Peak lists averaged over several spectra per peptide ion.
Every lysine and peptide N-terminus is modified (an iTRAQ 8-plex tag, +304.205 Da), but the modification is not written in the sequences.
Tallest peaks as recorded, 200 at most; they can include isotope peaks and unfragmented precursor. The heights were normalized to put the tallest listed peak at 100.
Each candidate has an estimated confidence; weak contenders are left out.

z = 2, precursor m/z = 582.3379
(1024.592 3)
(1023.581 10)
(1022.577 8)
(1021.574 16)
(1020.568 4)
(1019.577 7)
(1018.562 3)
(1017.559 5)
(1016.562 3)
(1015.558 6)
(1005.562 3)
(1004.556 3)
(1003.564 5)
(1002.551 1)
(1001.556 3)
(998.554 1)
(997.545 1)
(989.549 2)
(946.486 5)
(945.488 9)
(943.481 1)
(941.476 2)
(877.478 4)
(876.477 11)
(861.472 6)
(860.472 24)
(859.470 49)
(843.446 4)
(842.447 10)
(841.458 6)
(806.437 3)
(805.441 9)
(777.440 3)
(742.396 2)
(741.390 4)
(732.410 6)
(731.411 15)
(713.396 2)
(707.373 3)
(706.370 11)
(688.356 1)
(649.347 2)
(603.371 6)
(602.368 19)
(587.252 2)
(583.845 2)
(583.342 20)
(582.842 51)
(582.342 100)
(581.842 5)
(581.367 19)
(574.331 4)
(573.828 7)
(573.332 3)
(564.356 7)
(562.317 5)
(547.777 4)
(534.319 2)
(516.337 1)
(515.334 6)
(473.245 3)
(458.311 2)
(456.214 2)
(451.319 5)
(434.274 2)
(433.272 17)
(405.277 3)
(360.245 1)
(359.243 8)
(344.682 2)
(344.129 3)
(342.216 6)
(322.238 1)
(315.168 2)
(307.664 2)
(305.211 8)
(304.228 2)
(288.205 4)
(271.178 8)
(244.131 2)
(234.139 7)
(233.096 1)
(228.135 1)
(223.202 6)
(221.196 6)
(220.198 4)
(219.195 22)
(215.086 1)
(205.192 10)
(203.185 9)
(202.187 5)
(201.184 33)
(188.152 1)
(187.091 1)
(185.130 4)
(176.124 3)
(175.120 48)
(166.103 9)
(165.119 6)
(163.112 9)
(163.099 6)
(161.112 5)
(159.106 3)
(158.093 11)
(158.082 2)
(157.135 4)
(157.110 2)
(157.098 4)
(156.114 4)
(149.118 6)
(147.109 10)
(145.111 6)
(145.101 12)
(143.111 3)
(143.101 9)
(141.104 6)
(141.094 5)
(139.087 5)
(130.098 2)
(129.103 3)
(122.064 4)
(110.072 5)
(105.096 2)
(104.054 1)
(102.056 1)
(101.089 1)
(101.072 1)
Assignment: QESGVALR
How sure: 99%
Chemical formula: C42[13C]7H86N15[15N]O16; Monoisotopic mass: 1162.6613 Da; From protein: L-cystine-binding protein TcyJ (tcyJ, P0AEM9); Location: 222-229; Species: Escherichia coli
Interpreted peaks: 175.120 -> y1+, 288.205 -> y2+, 359.243 -> y3+, 458.311 -> y4+, 515.334 -> y5+, 602.368 -> y6+, 731.411 -> y7+, 433.272 -> b1+, 562.317 -> b2+, 649.347 -> b3+, 706.370 -> b4+, 805.441 -> b5+, 876.477 -> b6+, 157.110 -> y1-H2O+, 158.093 -> y1-NH3+, 271.178 -> y2-NH3+, 342.216 -> y3-NH3+, 713.396 -> y7-H2O+, 688.356 -> b4-H2O+, 405.277 -> a1+, 534.319 -> a2+, 777.440 -> a5+, 573.332 -> precursor-H2O++, 573.828 -> precursor-NH3++, 582.342 -> precursor++, 129.103 -> int(GV-CO), 157.098 -> int(GV), 157.135 -> int(AL-CO), 185.130 -> int(AL), 228.135 -> int(GVA), 244.131 -> int(SGV), 315.168 -> int(SGVA), 101.072 -> immonium Q, 102.056 -> immonium E, 305.211 -> whole tag, 176.124 -> y1+ M+1, 360.245 -> y3+ M+1, 434.274 -> b1+ M+1, 516.337 -> y5+ M+1, 574.331 -> precursor-NH3++ M+1, 582.842 -> precursor++ M+1, 583.342 -> precursor++ M+2, 583.845 -> precursor++ M+3, 603.371 -> y6+ M+1, 707.373 -> b4+ M+1, 732.410 -> y7+ M+1, 806.437 -> b5+ M+1, 877.478 -> b6+ M+1

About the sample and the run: Species of origin: Escherichia coli. These are HCD spectra.